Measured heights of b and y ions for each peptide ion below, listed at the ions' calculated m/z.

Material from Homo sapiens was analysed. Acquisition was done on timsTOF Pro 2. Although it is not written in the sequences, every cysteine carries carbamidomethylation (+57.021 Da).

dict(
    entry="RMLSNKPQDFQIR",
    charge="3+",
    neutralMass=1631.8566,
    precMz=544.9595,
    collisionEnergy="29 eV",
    x=np.array([288.149,401.233,416.262,452.238,478.261,488.265,563.330,573.307,602.308,616.823,673.365,678.357,730.403,806.416,903.468,1145.606]),
    height=np.array([0.16,0.73,0.33,1.00,1.00,0.70,0.76,0.16,0.59,0.38,0.71,0.33,0.92,0.17,0.78,1.00]),
    ann=["b2","b3","y3","y7 2+","b8 2+","b4","y4","y9 2+","b5","y10 2+","y11 2+","y5","b6","y6","y7","y9"]
)

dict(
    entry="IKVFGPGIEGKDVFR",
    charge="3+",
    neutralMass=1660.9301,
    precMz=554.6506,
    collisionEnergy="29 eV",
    x=np.array([242.186,322.187,341.255,361.203,421.256,510.777,536.283,545.345,559.304,587.814,621.348,661.349,664.378,710.883,721.399,850.442,963.526,1020.547,1117.600,1174.621,1420.758]),
    height=np.array([0.22,0.33,0.12,0.09,0.24,0.66,0.23,0.18,0.65,0.83,0.32,1.00,0.18,0.20,0.44,0.71,0.18,0.18,0.09,0.18,0.24]),
    ann=["b2","y2","b3","y6 2+","y3","y9 2+","y4","b5","y10 2+","y11 2+","b12 2+","y12 2+","y5","y13 2+","y6","y7","y8","y9","y10","y11","y13"]
)

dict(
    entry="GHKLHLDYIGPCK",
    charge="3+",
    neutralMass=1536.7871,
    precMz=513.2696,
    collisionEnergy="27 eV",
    x=np.array([401.222,404.196,461.218,482.754,539.296,551.771,567.806,573.326,672.361,737.365,964.500,965.476]),
    height=np.array([0.81,0.16,0.59,1.00,0.69,0.89,0.48,0.39,0.62,0.16,0.39,0.17]),
    ann=["b7 2+","y3","y4","b8 2+","b9 2+","y9 2+","b10 2+","b5","y11 2+","y6","b8","y8"]
)

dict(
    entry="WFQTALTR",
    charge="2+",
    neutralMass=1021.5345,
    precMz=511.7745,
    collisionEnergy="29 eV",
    x=np.array([334.155,389.251,460.288,561.336,689.394,836.462]),
    height=np.array([0.85,0.68,0.74,0.66,1.00,0.81]),
    ann=["b2","y3","y4","y5","y6","y7"]
)

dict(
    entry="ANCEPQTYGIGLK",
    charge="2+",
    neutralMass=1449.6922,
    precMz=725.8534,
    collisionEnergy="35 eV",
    x=np.array([317.218,346.118,475.161,487.324,572.213,650.387,751.435,976.546,1105.589,1265.620]),
    height=np.array([0.22,0.98,1.00,0.41,0.22,0.45,0.24,0.39,0.41,0.59]),
    ann=["y3","b3","b4","y5","b5","y6","y7","y9","y10","y11"]
)

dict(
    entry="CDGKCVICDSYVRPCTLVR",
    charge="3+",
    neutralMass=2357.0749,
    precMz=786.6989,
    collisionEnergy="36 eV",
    x=np.array([276.065,333.086,451.255,461.181,582.321,621.212,625.837,720.280,745.403,763.366,819.908,869.442,949.458,1013.505,1042.016,1099.529,1108.422,1613.687]),
    height=np.array([0.40,0.19,0.41,0.36,0.06,0.33,1.00,0.72,0.22,0.27,0.25,0.34,0.35,0.27,0.06,0.25,0.22,0.06]),
    ann=["b2","b3","y7 2+","b4","y9 2+","b5","y10 2+","b6","y6","y12 2+","y13 2+","y14 2+","y15 2+","y16 2+","y17 2+","y18 2+","b9","b13"]
)

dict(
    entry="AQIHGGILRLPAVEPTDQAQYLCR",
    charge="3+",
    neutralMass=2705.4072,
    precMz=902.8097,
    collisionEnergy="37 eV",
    x=np.array([313.187,450.246,473.783,507.267,564.289,611.297,626.293,663.904,728.425,790.457,810.393,824.393,938.451,949.018,958.986,1048.566,1059.642,1100.581,1129.092,1130.098,1197.621,1251.579,1380.621,1455.843]),
    height=np.array([0.38,0.29,0.52,0.12,0.61,0.45,0.65,1.00,0.16,0.49,0.29,0.65,0.41,0.37,0.12,0.29,0.32,0.27,0.72,0.24,0.30,0.24,0.13,0.13]),
    ann=["b3","b4","b9 2+","b5","b6","y4","y10 2+","b13 2+","b14 2+","b8","y6","y14 2+","y7","b18 2+","y16 2+","b20 2+","b10","y19 2+","y20 2+","b21 2+","y21 2+","y10","y11","b14"]
)

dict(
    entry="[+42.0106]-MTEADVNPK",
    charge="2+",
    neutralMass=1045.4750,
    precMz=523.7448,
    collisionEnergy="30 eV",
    x=np.array([244.166,275.106,358.208,404.149,457.277,475.186,572.304,590.213,643.341,772.384,873.431]),
    height=np.array([0.39,0.41,0.51,0.07,1.00,0.16,0.45,0.37,0.82,0.35,0.25]),
    ann=["y2","b2","y3","b3","y4","b4","y5","b5","y6","y7","y8"]
)